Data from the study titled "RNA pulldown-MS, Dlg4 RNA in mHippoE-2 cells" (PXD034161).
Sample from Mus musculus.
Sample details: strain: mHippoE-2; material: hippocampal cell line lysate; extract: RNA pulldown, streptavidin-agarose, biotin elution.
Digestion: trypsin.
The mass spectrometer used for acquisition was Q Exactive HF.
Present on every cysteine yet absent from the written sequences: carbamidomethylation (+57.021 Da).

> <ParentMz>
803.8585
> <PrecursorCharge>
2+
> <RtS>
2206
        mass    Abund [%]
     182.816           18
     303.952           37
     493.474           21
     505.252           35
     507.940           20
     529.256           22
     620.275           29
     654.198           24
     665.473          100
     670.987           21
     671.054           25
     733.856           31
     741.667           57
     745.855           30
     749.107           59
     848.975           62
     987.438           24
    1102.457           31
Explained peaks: {"y4": 505.252, "y5": 620.275, "b8": 987.438, "b9": 1102.457}
Match: SLREEQEDDGSWR
Confidence: toss-up, 60%
Other possibilities: none found
Precursor neutral mass: 1605.702 Da